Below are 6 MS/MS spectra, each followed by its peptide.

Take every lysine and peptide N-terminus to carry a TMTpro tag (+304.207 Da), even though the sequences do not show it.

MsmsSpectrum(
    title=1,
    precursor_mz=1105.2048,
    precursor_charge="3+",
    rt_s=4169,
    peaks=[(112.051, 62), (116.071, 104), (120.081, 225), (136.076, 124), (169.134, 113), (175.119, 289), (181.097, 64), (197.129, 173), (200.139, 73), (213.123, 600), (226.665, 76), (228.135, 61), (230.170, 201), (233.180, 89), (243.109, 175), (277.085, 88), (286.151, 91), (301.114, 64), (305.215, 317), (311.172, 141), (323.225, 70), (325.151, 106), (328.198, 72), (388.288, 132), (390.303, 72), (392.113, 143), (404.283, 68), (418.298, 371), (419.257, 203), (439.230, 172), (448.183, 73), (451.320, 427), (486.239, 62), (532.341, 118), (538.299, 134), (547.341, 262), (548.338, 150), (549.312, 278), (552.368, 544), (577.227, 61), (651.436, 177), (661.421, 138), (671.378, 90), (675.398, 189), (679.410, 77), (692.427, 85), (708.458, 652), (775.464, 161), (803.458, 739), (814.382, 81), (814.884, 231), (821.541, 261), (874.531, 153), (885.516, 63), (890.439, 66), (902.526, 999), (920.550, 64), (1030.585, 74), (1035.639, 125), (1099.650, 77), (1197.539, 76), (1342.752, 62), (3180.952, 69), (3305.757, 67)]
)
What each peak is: whole tag 305.215 | y_1 175.119 | y_4 549.312 | y_13(2+) iso1 814.884 | F immonium 120.081 | b_1 419.257 | b_4-NH3 775.464 | Y immonium 136.076 | b_2 532.341 | y_2-NH3 286.151 | y_13(2+) 814.382 | b_3 679.410 | y_7 890.439 | b_5 920.550
Call: NIFLQYASTEVDGERYMTPEDFVQR at M+1
Match confidence: 0.90
Close rivals: -
Formula: C141[13C]7H223N35[15N]2O47S | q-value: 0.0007 | From protein: Electrogenic aspartate/glutamate antiporter SLC25A12, mitochondrial (SLC25A12, O75746) | Residues: 18-42

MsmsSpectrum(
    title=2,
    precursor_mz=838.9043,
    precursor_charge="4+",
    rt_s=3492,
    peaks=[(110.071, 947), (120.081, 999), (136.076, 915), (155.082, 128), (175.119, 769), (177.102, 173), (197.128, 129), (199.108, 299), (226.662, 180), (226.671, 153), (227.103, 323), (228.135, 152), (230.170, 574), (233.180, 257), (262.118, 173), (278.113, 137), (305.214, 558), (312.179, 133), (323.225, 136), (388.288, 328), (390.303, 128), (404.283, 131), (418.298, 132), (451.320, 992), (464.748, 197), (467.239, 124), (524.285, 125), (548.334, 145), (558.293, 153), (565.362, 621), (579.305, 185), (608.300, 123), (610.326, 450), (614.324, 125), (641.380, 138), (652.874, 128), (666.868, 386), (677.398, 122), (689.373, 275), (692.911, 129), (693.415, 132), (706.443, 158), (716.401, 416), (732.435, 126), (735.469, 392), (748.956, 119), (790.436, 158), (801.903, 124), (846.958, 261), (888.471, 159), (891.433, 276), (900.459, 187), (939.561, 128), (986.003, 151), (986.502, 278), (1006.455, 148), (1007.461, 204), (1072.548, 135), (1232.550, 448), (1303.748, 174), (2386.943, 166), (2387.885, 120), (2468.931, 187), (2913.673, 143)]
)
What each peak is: F immonium 120.081 | H immonium 110.071 | Y immonium 136.076 | y_1 175.119 | whole tag 305.214 | b_8(2+) 610.326 | y_10 1232.550 | b_10(2+) 716.401 | b_9(2+) 666.868 | b_14(2+) iso1 986.502 | y_7 891.433 | y_5 689.373 | b_12(2+) 846.958 | y_8 iso1 1007.461 | b_14(2+) 986.003 | y_8 1006.455 | y_2 312.179 | b_3 608.300
Call: GMDIERVNIVFNYDM(+15.99)PEDSDTYLHR at M+3
Match confidence: 0.99
Close rivals: -
Formula: C139[13C]7H222N36[15N]2O48S2 | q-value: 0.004 | From protein: ATP-dependent RNA helicase DDX39A (DDX39A, O00148) | Residues: 349-373

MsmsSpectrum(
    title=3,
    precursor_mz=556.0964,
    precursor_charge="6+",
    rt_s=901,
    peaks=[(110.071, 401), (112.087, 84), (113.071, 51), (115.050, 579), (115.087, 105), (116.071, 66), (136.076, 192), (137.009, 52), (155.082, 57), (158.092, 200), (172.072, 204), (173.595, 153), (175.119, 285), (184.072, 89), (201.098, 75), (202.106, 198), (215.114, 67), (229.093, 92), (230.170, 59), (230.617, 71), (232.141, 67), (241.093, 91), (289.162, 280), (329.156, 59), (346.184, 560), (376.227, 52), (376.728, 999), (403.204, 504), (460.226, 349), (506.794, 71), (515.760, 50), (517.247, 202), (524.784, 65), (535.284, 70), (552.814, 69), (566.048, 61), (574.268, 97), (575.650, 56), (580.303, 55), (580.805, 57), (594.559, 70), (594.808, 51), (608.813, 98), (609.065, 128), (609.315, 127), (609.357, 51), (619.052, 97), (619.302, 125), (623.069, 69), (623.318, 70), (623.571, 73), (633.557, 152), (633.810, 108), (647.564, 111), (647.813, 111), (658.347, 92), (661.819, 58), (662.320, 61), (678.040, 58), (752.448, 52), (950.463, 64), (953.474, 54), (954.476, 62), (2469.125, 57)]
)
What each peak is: b_4-H3PO4(2+) 376.728 | internal GG 115.050 | y_4 346.184 | y_5 403.204 | H immonium 110.071 | y_6 460.226 | y_1 175.119 | y_3 289.162 | internal GGG 172.072 | y_7 517.247 | y_1-NH3 158.092 | y_5(2+) 202.106 | Y immonium 136.076 | y_4(2+) 173.595 | y_8 574.268 | b_9(2+) 658.347 | internal GGGG 229.093 | R-NH3 immonium 112.087 | y_6(2+) 230.617 | b_8-H3PO4(2+) 552.814 | y_2 232.141 | y_2-NH3 215.114 | y_4-NH3 329.156 | internal PG 155.082 | b_4-H3PO4 752.448 | b_9-H3PO4(2+) 609.357 | b_6-H2O(2+) 515.760
Call: RAHT(+79.97)PTPGIYMGRPTHSGGGGGGGGGGGGGGGGR
Match confidence: 0.85
Close rivals: -
Formula: C127[13C]7H213N48[15N]2O46PS | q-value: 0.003 | From protein: Transformer-2 protein homolog alpha (TRA2A, Q13595) | Residues: 199-232

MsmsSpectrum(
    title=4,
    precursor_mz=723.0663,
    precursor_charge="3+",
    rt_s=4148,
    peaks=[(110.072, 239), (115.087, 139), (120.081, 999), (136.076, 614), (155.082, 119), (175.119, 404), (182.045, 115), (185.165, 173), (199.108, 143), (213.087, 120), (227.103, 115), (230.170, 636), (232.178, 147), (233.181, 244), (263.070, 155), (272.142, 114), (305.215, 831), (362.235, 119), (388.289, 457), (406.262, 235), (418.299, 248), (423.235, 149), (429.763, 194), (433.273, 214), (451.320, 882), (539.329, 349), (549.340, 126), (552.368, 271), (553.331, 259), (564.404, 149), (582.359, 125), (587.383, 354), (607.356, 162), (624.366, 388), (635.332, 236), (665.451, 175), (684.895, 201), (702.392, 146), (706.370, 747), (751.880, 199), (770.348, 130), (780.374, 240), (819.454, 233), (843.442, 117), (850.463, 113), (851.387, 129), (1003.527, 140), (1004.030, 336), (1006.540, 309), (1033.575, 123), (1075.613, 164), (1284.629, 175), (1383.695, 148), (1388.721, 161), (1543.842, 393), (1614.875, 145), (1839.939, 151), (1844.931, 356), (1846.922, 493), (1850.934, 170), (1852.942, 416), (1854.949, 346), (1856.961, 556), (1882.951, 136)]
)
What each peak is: F immonium 120.081 | y_1 451.320 | whole tag 305.215 | y_11 1543.842 | b_3 624.366 | y_2 552.368 | b_2 553.331 | b_1 406.262 | y_3 665.451 | y_12 1614.875 | b_5 850.463
Call: TFAPEEISAMVLTK with a sodium ion in place of a proton (+21.982 Da) (unlocalised)
Match confidence: 0.90
Close rivals: -
From protein: Endoplasmic reticulum chaperone BiP (HSPA5, P11021) | Residues: 139-152

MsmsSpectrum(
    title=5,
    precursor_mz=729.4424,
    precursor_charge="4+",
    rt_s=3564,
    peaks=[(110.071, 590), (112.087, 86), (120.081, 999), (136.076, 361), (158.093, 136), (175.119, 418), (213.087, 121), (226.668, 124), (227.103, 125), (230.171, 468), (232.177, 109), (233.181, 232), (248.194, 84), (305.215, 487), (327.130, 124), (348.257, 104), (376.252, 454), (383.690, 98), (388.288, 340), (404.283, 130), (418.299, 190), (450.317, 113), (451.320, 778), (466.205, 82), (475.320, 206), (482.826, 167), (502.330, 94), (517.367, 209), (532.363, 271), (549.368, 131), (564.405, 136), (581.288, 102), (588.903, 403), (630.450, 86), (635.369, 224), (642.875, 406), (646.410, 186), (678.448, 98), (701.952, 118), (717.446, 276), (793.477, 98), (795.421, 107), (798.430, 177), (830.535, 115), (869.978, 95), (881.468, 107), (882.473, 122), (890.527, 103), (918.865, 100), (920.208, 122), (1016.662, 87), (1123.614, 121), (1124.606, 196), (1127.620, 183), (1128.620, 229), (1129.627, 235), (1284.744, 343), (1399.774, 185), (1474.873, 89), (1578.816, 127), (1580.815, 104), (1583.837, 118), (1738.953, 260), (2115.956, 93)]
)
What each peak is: F immonium 120.081 | whole tag 305.215 | b_1 376.252 | y_1 175.119 | y_9(2+) 642.875 | b_6(2+) 588.903 | y_9 1284.744 | b_5(2+) 532.363 | y_13 1738.953 | b_2 475.320 | y_10 1399.774 | b_4(2+) 482.826 | y_1-NH3 158.093 | b_8(2+) 701.952 | y_7 795.421 | a_1 348.257 | y_5 581.288 | y_13(2+) 869.978 | R-NH3 immonium 112.087
Call: AVGKVIPELN(+0.98)GKLTGMAFR
Match confidence: 0.90
Close rivals: -
Formula: C114[13C]21H227N27[15N]6O34S | From protein: Glyceraldehyde-3-phosphate dehydrogenase (GAPDH, P04406) | Residues: 216-234

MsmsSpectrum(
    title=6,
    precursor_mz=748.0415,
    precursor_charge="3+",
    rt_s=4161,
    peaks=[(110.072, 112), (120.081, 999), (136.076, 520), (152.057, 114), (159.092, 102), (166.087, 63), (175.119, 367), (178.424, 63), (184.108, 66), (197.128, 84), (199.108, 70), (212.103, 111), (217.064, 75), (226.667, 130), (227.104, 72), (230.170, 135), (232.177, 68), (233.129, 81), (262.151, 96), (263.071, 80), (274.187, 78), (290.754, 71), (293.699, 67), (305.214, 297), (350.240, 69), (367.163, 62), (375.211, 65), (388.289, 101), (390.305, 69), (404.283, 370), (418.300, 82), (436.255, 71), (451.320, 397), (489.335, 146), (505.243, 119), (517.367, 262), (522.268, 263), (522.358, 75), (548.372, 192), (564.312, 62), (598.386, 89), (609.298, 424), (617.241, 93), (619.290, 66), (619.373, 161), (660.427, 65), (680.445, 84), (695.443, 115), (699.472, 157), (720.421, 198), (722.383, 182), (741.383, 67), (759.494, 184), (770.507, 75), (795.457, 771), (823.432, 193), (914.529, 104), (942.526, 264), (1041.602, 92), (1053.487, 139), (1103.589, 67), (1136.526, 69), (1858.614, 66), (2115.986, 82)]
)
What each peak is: F immonium 120.081 | b_4 795.457 | Y immonium 136.076 | y_5 609.298 | b_1 404.283 | y_1 175.119 | whole tag 305.214 | b_5 942.526 | y_4 522.268 | b_2 517.367 | y_7 823.432 | y_6 722.383 | y_9 1053.487 | y_4-NH3 505.243 | a_5 914.529 | y_2 262.151 | b_6 1041.602 | internal M(+15.99)D 263.071 | y_10-CH4SO 1136.526
Call: VLYDFVM(+15.99)DDTISPYSR at M+1
Match confidence: 0.99
Close rivals: -
Formula: C95[13C]7H154N20[15N]2O32S | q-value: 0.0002 | From protein: Sphingolipid delta(4)-desaturase DES1 (DEGS1, O15121) | Residues: 296-311

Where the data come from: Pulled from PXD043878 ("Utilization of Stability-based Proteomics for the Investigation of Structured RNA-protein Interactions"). The origin of the sample is Homo sapiens. LNCaP nuclear lysates treated with RNA ligands; SPROX, TPP or triple helix pulldown; iFASP digestion, TMT 16-plex labelling, offline C18 cleanup; LC-MS/MS on Orbitrap Exploris 480. Conditions of this sample: strain: LNCaP; material: nuclear lysate. Digestion of the proteins employed trypsin. The instrument was Orbitrap Exploris 480, and the fragmentation method was HCD.